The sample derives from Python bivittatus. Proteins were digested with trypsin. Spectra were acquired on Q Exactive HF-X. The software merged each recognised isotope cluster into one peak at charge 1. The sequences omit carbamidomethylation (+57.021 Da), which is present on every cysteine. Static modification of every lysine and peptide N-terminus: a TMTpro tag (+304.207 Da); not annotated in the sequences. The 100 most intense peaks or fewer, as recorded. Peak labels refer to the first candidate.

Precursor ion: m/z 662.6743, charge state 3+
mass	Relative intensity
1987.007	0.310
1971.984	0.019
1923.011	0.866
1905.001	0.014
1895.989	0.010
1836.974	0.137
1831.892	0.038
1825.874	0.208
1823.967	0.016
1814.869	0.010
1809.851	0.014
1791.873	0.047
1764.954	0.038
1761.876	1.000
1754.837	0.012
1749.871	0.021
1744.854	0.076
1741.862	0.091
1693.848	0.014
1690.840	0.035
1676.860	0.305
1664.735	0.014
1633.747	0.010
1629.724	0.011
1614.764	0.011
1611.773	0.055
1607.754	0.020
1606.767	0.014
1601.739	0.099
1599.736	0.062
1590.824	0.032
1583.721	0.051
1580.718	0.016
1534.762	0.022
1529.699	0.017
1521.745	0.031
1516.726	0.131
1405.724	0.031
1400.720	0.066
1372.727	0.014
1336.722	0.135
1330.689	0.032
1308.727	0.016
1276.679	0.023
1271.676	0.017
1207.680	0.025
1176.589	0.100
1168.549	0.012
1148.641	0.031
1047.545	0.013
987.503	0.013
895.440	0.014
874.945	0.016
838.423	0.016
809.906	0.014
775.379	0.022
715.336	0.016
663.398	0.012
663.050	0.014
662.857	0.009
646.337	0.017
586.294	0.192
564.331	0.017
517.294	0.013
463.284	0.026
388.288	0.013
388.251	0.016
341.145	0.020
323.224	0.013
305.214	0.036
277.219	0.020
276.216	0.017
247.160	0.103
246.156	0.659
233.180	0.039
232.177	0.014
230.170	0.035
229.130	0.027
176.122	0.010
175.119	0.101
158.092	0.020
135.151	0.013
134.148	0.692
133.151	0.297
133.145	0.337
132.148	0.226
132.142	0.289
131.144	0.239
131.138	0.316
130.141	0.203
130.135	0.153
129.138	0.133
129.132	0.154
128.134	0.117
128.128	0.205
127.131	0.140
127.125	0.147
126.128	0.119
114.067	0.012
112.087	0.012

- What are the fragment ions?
  175.119 = y1, 246.156 = y2, 586.294 = y6, 715.336 = y7, 1276.679 = y9, 1405.724 = y10, 1534.762 = y11, 1271.676 = b5, 1400.720 = b6, 158.092 = y1-NH3, 229.130 = y2-NH3, 517.294 = b2-CH4SO, 646.337 = b3-CH4SO, 775.379 = b4-CH4SO, 1207.680 = b5-CH4SO, 1336.722 = b6-CH4SO, 1676.860 = b10-CH4SO, 1372.727 = a6, 341.145 = internal PGAD, 112.087 = Imm-R-NH3, 305.214 = whole tag, 126.128 = tag reporter, 127.125 = tag reporter, 127.131 = tag reporter, 128.128 = tag reporter, 128.134 = tag reporter, 129.132 = tag reporter, 129.138 = tag reporter, 130.135 = tag reporter, 130.141 = tag reporter, 131.138 = tag reporter, 131.144 = tag reporter, 132.142 = tag reporter, 132.148 = tag reporter, 133.145 = tag reporter, 133.151 = tag reporter, 134.148 = tag reporter, 135.151 = tag reporter, 176.122 = y1 isotope, 247.160 = y2 isotope

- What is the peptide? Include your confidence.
  M(ox)EEEKEPGADAR, 0.99

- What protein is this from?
  Cartilage-associated protein (CRTAP, A0A9F2KVB1), residues 87 to 98.

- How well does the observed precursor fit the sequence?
  The mass error is -0.5 ppm, as the calculated m/z is 662.6746.

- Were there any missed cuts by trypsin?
  Yes: after K5 (1 in all).